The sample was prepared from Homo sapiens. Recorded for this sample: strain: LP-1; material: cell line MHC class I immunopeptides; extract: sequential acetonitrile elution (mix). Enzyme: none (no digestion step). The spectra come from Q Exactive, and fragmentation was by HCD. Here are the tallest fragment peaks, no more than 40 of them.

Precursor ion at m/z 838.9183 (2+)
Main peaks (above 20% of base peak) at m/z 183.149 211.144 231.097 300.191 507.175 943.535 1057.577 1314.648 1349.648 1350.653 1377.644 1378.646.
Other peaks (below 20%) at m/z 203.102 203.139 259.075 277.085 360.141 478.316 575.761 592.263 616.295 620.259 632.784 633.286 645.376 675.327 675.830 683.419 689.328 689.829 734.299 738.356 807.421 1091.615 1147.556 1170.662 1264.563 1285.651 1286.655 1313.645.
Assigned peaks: 203.14 = y2, 300.19 = y3, 683.42 = y6, 943.54 = y8, 1057.58 = y9, 1170.66 = y10, 231.10 = b2, 360.14 = b3, 507.18 = b4, 620.26 = b5, 734.30 = b6, 575.76 = b9²⁺, 1264.56 = b10, 632.78 = b10²⁺, 1377.64 = b11, 689.33 = b11²⁺, 1313.65 = b11-CH4SO, 203.10 = a2, 592.26 = a5, 1349.65 = a11, 183.15 = LP-CO internal, 211.14 = LP internal, 259.08 = EM[Oxidation]-H2O internal, 277.09 = EM[Oxidation] internal, 633.29 = b10²⁺ M+1, 689.83 = b11²⁺ M+1, 1314.65 = b11-CH4SO M+1, 1350.65 = a11 M+1, 1378.65 = b11 M+1
Ranked matches:
  TEEM[Oxidation]INPYRNLPLA, probability 99%
Modified residues: oxidation on M4
Molecular formula: C73H117N19O24S
Share of listed intensity explained: 88%
Backbone bonds with an ion: 10 of 13
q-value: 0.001
Species: Homo sapiens
Residues the ladder does not order: T1-E2, P7-Y8, L13-A14